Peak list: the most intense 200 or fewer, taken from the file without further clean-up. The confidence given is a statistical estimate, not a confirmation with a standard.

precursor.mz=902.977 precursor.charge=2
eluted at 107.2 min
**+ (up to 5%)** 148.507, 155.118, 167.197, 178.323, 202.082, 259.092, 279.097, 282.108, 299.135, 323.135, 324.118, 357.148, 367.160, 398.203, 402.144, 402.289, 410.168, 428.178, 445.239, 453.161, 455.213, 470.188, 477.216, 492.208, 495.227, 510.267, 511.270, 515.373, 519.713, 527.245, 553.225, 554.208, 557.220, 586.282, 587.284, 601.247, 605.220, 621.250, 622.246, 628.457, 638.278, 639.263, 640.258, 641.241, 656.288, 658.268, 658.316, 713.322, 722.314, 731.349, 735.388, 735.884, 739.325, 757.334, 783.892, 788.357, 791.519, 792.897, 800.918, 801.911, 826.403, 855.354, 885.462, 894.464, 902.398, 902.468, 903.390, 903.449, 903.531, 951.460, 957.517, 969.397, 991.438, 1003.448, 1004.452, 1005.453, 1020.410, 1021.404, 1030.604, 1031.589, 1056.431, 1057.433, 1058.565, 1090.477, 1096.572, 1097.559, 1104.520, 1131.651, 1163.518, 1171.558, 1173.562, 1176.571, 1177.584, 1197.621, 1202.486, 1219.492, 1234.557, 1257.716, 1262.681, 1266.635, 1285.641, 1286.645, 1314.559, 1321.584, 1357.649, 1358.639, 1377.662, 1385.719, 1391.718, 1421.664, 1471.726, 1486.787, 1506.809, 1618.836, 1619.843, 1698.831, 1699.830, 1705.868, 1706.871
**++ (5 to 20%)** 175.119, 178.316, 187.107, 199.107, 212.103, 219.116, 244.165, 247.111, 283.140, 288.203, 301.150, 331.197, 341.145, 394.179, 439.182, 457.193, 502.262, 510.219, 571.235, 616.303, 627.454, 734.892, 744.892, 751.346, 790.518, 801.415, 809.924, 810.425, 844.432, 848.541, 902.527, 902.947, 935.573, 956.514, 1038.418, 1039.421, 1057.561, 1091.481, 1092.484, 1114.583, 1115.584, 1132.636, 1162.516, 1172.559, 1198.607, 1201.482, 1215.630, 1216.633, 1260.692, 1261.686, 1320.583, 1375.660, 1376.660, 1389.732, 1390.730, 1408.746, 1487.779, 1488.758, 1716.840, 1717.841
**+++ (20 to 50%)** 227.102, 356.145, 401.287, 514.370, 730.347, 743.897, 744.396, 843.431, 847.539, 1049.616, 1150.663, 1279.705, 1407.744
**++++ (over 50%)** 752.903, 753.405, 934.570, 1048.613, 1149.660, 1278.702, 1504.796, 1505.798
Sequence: VSNPEETNSGYLLLLR
Posterior probability: 0.99
Modified residues: none; Formula: C79H129N21O27; Intensity explained: 67%; Bonds covered: 15 of 15; Neutral mass: 1803.939 Da
Peak identities: 175.119 -> y_1; 288.203 -> y_2; 401.287 -> y_3; 514.370 -> y_4; 627.454 -> y_5; 790.518 -> y_6; 847.539 -> y_7; 934.570 -> y_8; 1048.613 -> y_9; 1149.660 -> y_10; 1278.702 -> y_11; 1407.744 -> y_12; 1504.796 -> y_13; 752.903 -> y_13(2+); 1618.836 -> y_14; 809.924 -> y_14(2+); 1705.868 -> y_15; 187.107 -> b_2; 301.150 -> b_3; 398.203 -> b_4; 527.245 -> b_5; 656.288 -> b_6; 757.334 -> b_7; 1030.604 -> y_9-18; 1031.589 -> y_9-17; 1131.651 -> y_10-18; 1132.636 -> y_10-17; 1260.692 -> y_11-18; 1389.732 -> y_12-18; 1486.787 -> y_13-18; 1487.779 -> y_13-17; 743.897 -> y_13-18(2+); 800.918 -> y_14-18(2+); 801.415 -> y_14-17(2+); 283.140 -> b_3-18; 510.219 -> b_5-17; 638.278 -> b_6-18; 639.263 -> b_6-17; 739.325 -> b_7-18; 894.464 -> precursor-17(2+); 199.107 -> PE-28 internal; 202.082 -> SN internal; 212.103 -> NP internal; 227.102 -> PE internal; 259.092 -> EE internal; 299.135 -> SNP internal; 323.135 -> NPE-18 internal; 341.145 -> NPE internal; 356.145 -> PEE internal; 428.178 -> SNPE internal; 457.193 -> PEET internal; 470.188 -> NPEE internal; 571.235 -> PEETN internal; 658.268 -> PEETNS internal; 357.148 -> PEE internal+i; 402.289 -> y_3+i; 515.373 -> y_4+i; 628.457 -> y_5+i; 744.396 -> y_13-18(2+)+i; 744.892 -> y_13-18(2+)+2i; 753.405 -> y_13(2+)+i; 791.519 -> y_6+i; 801.911 -> y_14-17(2+)+i; 810.425 -> y_14(2+)+i; 848.541 -> y_7+i; 935.573 -> y_8+i; 1049.616 -> y_9+i; 1150.663 -> y_10+i; 1261.686 -> y_11-18+i; 1262.681 -> y_11-18+2i; 1279.705 -> y_11+i; 1390.730 -> y_12-18+i; 1408.746 -> y_12+i; 1505.798 -> y_13+i; 1506.809 -> y_13+2i; 1619.843 -> y_14+i; 1706.871 -> y_15+i

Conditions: The sample: organism: Homo sapiens; method: Orbitrap Fusion Lumos, trypsin digest, EThcD. Proteins were cut into peptides with trypsin. The data were collected using HCD fragmentation.